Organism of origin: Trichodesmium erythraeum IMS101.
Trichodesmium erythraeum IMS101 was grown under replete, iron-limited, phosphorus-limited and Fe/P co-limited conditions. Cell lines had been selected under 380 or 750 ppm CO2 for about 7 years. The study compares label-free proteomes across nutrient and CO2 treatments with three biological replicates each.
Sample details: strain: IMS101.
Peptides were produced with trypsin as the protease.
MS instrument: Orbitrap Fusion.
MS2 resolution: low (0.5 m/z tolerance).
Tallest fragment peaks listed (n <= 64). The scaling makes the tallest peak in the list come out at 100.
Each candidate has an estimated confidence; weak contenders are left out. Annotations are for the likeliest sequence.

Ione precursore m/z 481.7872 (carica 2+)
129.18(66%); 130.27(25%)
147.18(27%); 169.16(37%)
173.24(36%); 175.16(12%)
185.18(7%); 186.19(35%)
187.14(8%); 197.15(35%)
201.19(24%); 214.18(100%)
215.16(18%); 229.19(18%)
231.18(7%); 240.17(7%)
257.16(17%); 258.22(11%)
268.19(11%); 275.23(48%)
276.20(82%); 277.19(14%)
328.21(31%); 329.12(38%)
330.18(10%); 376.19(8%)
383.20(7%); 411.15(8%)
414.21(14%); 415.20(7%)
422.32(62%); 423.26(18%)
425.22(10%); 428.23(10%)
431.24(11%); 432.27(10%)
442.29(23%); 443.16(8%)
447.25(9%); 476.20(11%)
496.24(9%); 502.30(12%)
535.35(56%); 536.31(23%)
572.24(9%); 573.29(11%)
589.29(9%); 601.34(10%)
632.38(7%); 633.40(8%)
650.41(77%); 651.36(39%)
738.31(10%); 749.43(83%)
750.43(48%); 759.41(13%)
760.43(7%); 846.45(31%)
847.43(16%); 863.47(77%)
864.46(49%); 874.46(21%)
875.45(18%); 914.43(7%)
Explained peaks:
147.18 y1 +K
275.23 y2 +K
422.32 y3 +F
535.35 y4 +I
268.19 y4^2
650.41 y5 +D
749.43 y6 +V
863.47 y7 +N
214.18 b2 +VN
428.23 b4 +VD
129.18 y1-H2O
257.16 y2-H2O
632.38 y5-H2O
633.40 y5-NH3
197.15 b2-NH3
411.15 b4-NH3
186.19 a2
423.26 y3 isotope
536.31 y4 isotope
651.36 y5 isotope
750.43 y6 isotope
864.46 y7 isotope
Proposed peptide: VNVDIFKK 0.99
Modified residues: none; Formula: C45H75N11O12; Bond coverage: 7 of 7; From protein: Glucose-methanol-choline oxidoreductase (Tery_0275, Q119R7); Location: 50-57